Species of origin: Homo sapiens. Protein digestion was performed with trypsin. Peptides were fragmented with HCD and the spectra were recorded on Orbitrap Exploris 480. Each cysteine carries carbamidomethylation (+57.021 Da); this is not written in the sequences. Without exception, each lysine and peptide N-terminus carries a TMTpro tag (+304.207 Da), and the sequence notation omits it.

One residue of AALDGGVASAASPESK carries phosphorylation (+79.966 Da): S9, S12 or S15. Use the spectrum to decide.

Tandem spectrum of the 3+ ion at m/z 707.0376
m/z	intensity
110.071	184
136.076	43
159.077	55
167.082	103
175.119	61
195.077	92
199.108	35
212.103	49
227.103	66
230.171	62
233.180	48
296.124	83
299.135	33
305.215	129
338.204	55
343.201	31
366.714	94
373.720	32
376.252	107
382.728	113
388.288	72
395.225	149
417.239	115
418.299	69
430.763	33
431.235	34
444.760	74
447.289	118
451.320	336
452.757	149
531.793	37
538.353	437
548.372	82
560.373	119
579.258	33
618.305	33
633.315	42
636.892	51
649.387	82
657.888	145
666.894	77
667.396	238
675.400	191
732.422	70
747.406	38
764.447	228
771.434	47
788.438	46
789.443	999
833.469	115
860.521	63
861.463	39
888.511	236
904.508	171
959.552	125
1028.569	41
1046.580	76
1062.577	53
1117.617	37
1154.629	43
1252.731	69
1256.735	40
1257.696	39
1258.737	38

There is a fit between b9 at 1046.580 and b10 at 1117.617 and S12, and none between b9 at 1046.580 and b10 at 1117.617 and S9. Ion evidence (y2 at 538.353, y3 at 667.396 and y4 at 764.447) fits S12, not S15. The location is S12: AALDGGVASAAS(ph)PESK.

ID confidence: almost certain, 99%
Labelled peaks: 159.077 internal AS, 199.108 internal PE-CO, 227.103 internal PE, 305.215 whole tag, 373.720 y4-H2O(2+), 376.252 b1, 382.728 y4(2+), 417.239 y5-H3PO4(2+), 447.289 b2, 451.320 y1, 452.757 y6-H3PO4(2+), 531.793 y8-H3PO4(2+), 538.353 y2, 560.373 b3, 649.387 y3-H2O, 667.396 y3, 675.400 b4, 732.422 b5, 764.447 y4, 771.434 b6-H2O, 789.443 b6, 833.469 y5-H3PO4, 860.521 a7, 888.511 b7, 904.508 y6-H3PO4, 959.552 b8, 1028.569 b9-H2O, 1046.580 b9, 1062.577 y8-H3PO4, 1117.617 b10